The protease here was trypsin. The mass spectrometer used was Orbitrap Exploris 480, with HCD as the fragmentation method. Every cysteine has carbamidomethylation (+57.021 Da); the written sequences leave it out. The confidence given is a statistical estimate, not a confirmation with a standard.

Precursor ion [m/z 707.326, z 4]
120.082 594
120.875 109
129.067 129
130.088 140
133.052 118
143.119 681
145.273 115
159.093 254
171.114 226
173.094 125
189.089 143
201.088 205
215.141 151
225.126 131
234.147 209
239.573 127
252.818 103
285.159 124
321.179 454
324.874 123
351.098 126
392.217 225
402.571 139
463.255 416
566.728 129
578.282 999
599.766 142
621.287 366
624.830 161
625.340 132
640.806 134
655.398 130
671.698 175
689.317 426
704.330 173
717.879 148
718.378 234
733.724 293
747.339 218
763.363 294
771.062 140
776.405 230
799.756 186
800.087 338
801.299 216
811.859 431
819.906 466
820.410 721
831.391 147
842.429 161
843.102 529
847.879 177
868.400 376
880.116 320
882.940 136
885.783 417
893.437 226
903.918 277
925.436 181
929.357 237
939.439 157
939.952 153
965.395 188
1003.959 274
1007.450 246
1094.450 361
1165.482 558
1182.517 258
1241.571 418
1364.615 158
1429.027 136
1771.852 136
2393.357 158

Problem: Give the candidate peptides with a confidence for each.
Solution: DTQDYRDAEAKAEEIAAEIEN(+0.98)AASSK (prob. 0.99)

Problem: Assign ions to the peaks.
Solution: 578.282 -> y6; 820.410 -> y8; 1165.482 -> b10; 321.179 -> y3; 811.859 -> b14^2; 689.317 -> y7-18; 463.255 -> y5; 868.400 -> b15^2; 1094.450 -> b9; 903.918 -> b16^2; 1003.959 -> b18^2; 392.217 -> y4; 747.339 -> b13^2; 234.147 -> y2; 201.088 -> int. AE; 965.395 -> b8; 1364.615 -> b12; 939.439 -> b17^2; 189.089 -> a2; 130.088 -> y1-17; 173.094 -> int. AE-28

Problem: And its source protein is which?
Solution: Ataxin-2-like protein (LOC113495904, A0A7E5VQT9), residues 211 to 236.

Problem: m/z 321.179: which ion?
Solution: It is y3 at m/z 321.179: the last 3 residues (SSK), charge 1+.